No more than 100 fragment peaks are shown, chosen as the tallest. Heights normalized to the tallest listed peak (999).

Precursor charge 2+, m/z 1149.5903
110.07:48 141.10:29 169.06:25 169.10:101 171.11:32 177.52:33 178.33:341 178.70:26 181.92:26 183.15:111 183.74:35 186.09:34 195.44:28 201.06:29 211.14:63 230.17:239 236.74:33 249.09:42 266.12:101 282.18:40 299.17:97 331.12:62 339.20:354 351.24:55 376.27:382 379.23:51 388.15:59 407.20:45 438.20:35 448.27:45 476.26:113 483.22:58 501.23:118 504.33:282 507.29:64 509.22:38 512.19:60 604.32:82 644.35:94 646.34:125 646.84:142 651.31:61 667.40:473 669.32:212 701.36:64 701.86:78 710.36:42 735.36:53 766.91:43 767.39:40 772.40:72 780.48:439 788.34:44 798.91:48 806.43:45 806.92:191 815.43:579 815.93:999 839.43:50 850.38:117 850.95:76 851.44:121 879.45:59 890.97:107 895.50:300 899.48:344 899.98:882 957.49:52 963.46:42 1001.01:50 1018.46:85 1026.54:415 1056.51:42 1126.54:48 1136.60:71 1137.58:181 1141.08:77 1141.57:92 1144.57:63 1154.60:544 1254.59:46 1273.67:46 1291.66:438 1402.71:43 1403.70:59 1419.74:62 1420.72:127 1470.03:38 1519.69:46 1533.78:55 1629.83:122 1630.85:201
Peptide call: LGQSDPAPLQHQMDIYQK(tmt)
How sure: 99%
Theoretical neutral mass: 2297.1677 Da | Error: -0.7 ppm | Matched intensity: 71% | Cleavages seen: 15 of 17 | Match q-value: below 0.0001 | Protein: Transketolase (TKT, P29401) | Species: Homo sapiens | Observed mass: 2297.166 Da
Interpreted peaks: 110.07 [Imm-H] | 141.10 [int(PA-CO)] | 169.10 [int(PA)] | 171.11 [b(2)] | 183.15 [int(PL-CO)] | 186.09 [int(GQ)] | 211.14 [int(PL)] | 230.17 [intact tag] | 266.12 [int(QH)] | 282.18 [int(APL)] | 299.17 [b(3)] | 331.12 [int(QSD)] | 339.20 [int(PLQ)] | 376.27 [y(1)] | 379.23 [int(PAPL)] | 388.15 [int(GQSD)] | 476.26 [int(PLQH)] | 483.22 [b(5)-H2O] | 501.23 [b(5)] | 504.33 [y(2)] | 507.29 [int(PAPLQ)] | 512.19 [int(HQMD)] | 604.32 [int(PLQHQ)] | 644.35 [int(PAPLQH)] | 651.31 [b(7)-H2O] | 667.40 [y(3)] | 669.32 [b(7)] | 701.36 [y(9)-H2O++] | 701.86 [y(9)-NH3++] | 710.36 [y(9)++] | 735.36 [int(PLQHQM)] | 766.91 [y(10)++] | 780.48 [y(4)] | 806.43 [y(11)-H2O++] | 806.92 [y(11)-NH3++] | 815.43 [y(11)++] | 815.93 [y(11)++ 13C] | 850.95 [y(12)++] | 879.45 [b(9)] | 895.50 [y(5)] | 899.48 [y(13)++] | 1026.54 [y(6)] | 1136.60 [y(7)-H2O] | 1137.58 [y(7)-NH3] | 1141.08 [precursor-NH3++] | 1144.57 [b(11)] | 1154.60 [y(7)] | 1273.67 [y(8)-H2O] | 1291.66 [y(8)] | 1402.71 [y(9)-NH3] | 1403.70 [y(9)-NH3 13C] | 1419.74 [y(9)]

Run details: The sample analysed here came from Homo sapiens. Recorded for this sample: material: cultured cells. Protease for the digest: trypsin. Note that the data were acquired on Orbitrap Fusion Lumos with HCD fragmentation.